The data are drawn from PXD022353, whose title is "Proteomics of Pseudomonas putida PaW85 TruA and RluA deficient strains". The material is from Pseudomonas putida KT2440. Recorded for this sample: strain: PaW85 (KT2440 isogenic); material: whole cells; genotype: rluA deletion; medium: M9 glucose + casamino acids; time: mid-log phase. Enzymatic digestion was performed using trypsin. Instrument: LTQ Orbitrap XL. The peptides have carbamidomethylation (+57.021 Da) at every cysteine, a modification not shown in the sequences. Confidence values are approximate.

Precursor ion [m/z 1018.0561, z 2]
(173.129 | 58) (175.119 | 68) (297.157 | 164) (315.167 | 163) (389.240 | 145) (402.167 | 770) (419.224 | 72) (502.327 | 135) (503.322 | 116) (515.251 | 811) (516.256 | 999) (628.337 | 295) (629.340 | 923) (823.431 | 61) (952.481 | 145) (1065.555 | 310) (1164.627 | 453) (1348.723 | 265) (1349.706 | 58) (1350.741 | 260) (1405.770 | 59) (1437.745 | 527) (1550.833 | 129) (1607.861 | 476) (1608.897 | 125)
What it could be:
1. VTNIGLSSVVIEFASVNASK - 99%
Modified residues: none | Calculated mass: 2034.0997 Da | Mass error: -1.0 ppm | Cleavages seen: 10 of 19 | From protein: Tetratricopeptide repeat protein (PP_1787, Q88LY9) | Location: 3-22 | Taxon: Pseudomonas putida | Order not shown by the fragments: V1-N3, S8-V9, F13-V16, N17-K20
Annotation:
mz,ion
419.224,y4
823.431,y8
952.481,y9
1065.555,y10
1164.627,y11
1350.741,y13
1437.745,y14
1550.833,y15
1607.861,y16
315.167,b3
297.157,b3-H2O
173.129,a2